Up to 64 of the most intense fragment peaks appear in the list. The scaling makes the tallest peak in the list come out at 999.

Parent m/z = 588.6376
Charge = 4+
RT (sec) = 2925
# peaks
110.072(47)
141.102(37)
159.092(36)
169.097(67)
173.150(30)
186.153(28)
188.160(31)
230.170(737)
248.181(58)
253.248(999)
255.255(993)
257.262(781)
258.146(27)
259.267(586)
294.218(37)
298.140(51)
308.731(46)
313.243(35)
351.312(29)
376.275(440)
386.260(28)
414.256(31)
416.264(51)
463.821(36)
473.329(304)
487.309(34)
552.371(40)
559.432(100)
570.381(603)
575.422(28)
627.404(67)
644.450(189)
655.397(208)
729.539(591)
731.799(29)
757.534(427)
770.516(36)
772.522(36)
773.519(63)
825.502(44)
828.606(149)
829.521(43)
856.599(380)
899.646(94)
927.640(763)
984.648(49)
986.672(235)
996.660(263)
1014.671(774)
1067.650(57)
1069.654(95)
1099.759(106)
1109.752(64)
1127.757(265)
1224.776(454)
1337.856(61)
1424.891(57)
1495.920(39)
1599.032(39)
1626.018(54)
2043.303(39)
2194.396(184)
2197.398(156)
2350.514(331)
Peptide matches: {"(+229.16)-K(+229.16)GIVASLPAEK(+229.16)PPK(+229.16)": "99%"}
Modifications: a TMT 6/10/11-plex tag on the N-terminus, a TMT 6/10/11-plex tag on K1, a TMT 6/10/11-plex tag on K11 and a TMT 6/10/11-plex tag on K14
Calculated monoisotopic mass: 2350.5123 Da
Error: +3.8 ppm
Explained intensity: 59%
Bonds covered: 11 of 13
Source protein: adenylate kinase (KIW84_042018, A0A9D5AS10)
Position in protein: 218-231
Residues the ladder does not order: P8-E10
Annotated peaks:
- internal PA-28, 141.10
- internal PA, 169.10
- whole tag, 230.17
- internal VAS, 258.15
- b1^2, 294.22
- internal PAE, 298.14
- y1, 376.28
- y2, 473.33
- internal EK(+229.16), 487.31
- y3-18, 552.37
- a1, 559.43
- y3, 570.38
- b2, 644.45
- internal PAEK(+229.16), 655.40
- a3, 729.54
- b3, 757.53
- a4, 828.61
- b4, 856.60
- a5, 899.65
- b5, 927.64
- a6, 986.67
- b6-18, 996.66
- b6, 1014.67
- a7, 1099.76
- b7-18, 1109.75
- b7, 1127.76
- y7, 1224.78
- y8, 1337.86
- b10, 1424.89
- y10, 1495.92

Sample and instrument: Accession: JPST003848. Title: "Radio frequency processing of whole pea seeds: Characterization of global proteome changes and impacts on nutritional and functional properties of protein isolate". Taxonomy: Lathyrus oleraceus subsp. oleraceus. The sample: material: seed protein isolate. Digestion of the proteins employed trypsin. The measurements were made on Q Exactive.